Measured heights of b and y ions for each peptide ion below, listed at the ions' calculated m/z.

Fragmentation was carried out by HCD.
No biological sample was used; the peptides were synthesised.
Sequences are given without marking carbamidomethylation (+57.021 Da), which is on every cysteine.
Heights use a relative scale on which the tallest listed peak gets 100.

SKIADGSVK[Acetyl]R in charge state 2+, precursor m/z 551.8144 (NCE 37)
175.119 16 y1
216.134 55 b2
329.218 24 b3
345.224 3 y2
400.255 5 b4
444.293 3 y3
508.298 4 y9++
515.282 4 b5
531.325 5 y4
588.346 69 y5
703.373 42 y6
774.410 100 y7
887.495 70 y8

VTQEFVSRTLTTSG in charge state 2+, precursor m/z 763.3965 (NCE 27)
163.071 40 y2
201.123 27 b2
264.119 46 y3
329.182 14 b3
365.167 26 y4
458.225 40 b4
474.251 6 b8++
478.251 4 y5
524.775 18 b9++
579.298 4 y6
581.317 9 b10++
605.293 24 b5
631.841 20 b11++
663.338 10 y12++
682.364 3 b12++
704.361 11 b6
725.880 6 b13++
735.400 26 y7
822.432 100 y8
921.500 79 y9
947.495 27 b8
1048.542 22 b9
1068.568 89 y10
1161.626 87 b10
1197.611 76 y11
1262.674 52 b11
1325.670 26 y12
1363.722 9 b12
1426.717 4 y13

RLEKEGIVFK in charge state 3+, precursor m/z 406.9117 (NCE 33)
147.113 62 y1
264.169 2 b4++
270.192 46 b2
294.181 100 y2
328.690 33 b5++
357.201 17 b6++
393.250 42 y3
399.235 94 b3
410.750 2 y7++
413.743 9 b7++
463.277 4 b8++
506.334 6 y4
527.330 63 b4
563.355 39 y5
656.373 17 b5
692.398 13 y6
713.394 22 b6
820.493 2 y7
826.478 14 b7
925.547 5 b8

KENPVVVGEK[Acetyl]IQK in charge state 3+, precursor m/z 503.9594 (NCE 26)
147.113 21 y1
258.145 8 b2
275.171 4 y2
284.658 27 b5++
334.192 14 b6++
344.205 2 y5++
372.188 18 b3
372.716 11 y6++
388.255 7 y3
422.250 36 y7++
469.241 37 b4
558.361 11 y4
568.309 61 b5
667.377 93 b6
687.404 15 y5
691.388 25 y12++
744.425 100 y6
766.446 11 b7
843.493 60 y7
942.562 44 y8

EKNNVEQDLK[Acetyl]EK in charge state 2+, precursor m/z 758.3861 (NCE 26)
147.113 12 y1
258.145 19 b2
276.155 17 y2
372.188 14 b3
446.261 23 y3
486.231 8 b4
559.345 27 y4
585.299 16 b5
629.817 4 y10++
674.372 22 y5
685.333 4 b11++
693.865 26 y11++
714.342 9 b6
802.430 31 y6
842.400 5 b7
931.473 100 y7
957.427 14 b8
1030.542 29 y8
1070.511 7 b9
1144.584 29 y9
1240.617 12 b10
1258.627 63 y10
1369.659 8 b11

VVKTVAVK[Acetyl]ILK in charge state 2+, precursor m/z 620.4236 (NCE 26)
147.113 9 y1
199.144 12 b2
260.197 6 y2
327.239 8 b3
373.281 2 y3
428.287 11 b4
521.355 100 y9++
527.355 5 b5
543.386 6 y4
570.889 16 y10++
642.455 9 y5
697.461 5 b7
713.492 25 y6
812.560 25 y7
867.566 2 b8
913.608 64 y8
980.650 3 b9
1041.703 28 y9
1093.734 2 b10

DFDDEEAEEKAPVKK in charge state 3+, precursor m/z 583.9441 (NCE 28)
147.113 5 y1
263.103 20 b2
275.208 4 y2
378.130 4 b3
400.255 1 y7++
471.329 6 y4
500.295 5 y9++
542.366 4 y5
564.817 6 y10++
629.338 10 y11++
670.461 2 y6
686.851 25 y12++
744.365 100 y13++
799.504 2 y7
817.899 2 y14++
928.546 2 y8
999.583 2 y9

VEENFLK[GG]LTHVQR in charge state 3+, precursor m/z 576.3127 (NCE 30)
175.119 12 y1
229.118 65 b2
270.156 4 y4++
303.178 18 y2
320.680 4 y5++
358.161 7 b3
377.222 10 y6++
402.246 19 y3
498.291 29 y7++
539.305 38 y4
554.833 43 y8++
628.367 42 y9++
640.353 47 y5
685.389 51 y10++
712.880 3 b11++
749.910 100 y11++
753.437 55 y6
814.431 66 y12++
995.574 30 y7
1108.659 12 y8
1255.727 4 y9

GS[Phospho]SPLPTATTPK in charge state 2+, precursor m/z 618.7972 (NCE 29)
147.113 1 y1
244.166 7 y2
345.213 2 y3
358.203 8 y7++
446.261 2 y4
463.271 16 y9++
517.298 2 y5
715.398 100 y7
828.483 8 y8
925.535 21 y9

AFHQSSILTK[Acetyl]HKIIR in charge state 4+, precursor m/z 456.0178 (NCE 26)
175.119 4 y1
288.203 2 y2
313.203 2 y7+++
329.651 3 b6++
333.724 5 y5++
350.898 10 y8+++
356.172 4 b3
388.592 2 y9+++
401.287 5 y3
418.777 10 y6++
469.301 58 y7++
484.230 4 b4
525.843 100 y8++
529.382 6 y4
534.986 9 y13+++
571.262 4 b5
582.385 20 y9++
584.009 7 y14+++
625.901 5 y10++
658.294 18 b6
666.441 10 y5
669.417 3 y11++
733.446 2 y12++
771.378 5 b7
836.547 3 y6
937.594 2 y7